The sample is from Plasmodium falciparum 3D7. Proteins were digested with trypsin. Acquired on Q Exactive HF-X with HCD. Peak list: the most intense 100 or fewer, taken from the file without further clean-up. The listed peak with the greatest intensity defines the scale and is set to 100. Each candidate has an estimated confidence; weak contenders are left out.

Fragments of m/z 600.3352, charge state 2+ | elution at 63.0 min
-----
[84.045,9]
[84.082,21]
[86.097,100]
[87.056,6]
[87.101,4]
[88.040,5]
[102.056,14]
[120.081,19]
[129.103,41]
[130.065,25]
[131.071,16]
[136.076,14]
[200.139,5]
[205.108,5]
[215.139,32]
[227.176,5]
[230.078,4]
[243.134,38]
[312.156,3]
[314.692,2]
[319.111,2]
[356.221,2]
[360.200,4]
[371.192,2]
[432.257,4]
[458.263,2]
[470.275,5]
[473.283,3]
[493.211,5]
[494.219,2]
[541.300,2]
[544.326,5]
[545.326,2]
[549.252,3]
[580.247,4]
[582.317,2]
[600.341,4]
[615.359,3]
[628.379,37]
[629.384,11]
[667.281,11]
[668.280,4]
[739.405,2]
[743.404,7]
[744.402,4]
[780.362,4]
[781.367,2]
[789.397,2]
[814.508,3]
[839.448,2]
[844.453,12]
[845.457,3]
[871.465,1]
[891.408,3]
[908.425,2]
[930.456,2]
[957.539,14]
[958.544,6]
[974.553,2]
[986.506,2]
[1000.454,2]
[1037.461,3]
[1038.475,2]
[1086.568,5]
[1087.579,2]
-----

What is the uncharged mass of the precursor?
1198.656 Da. Working: subtract the proton mass 1.00728 from the m/z, then multiply by 2.

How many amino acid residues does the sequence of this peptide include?
The peptide is 11 residues long.

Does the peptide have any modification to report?
None.

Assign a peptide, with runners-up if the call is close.
IELTDPVSLGR
Conf.: high, 99%

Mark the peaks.
y4 at 432.257 | y6 at 628.379 | y6^2 at 314.692 | y7 at 743.404 | y8 at 844.453 | y9 at 957.539 | y10 at 1086.568 | b2 at 243.134 | b3 at 356.221 | a2 at 215.139 | int(DPV) at 312.156 | imm E-18 at 84.045 | imm L/I at 86.097 | imm D at 88.040 | imm E at 102.056 | imm L/I iso1 at 87.101 | y6 iso1 at 629.384 | y7 iso1 at 744.402 | y8 iso1 at 845.457 | y9 iso1 at 958.544 | y10 iso1 at 1087.579

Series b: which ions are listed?
b2 and b3.

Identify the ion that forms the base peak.
The ion imm L/I accounts for m/z 86.097: the immonium ion of leucine or isoleucine.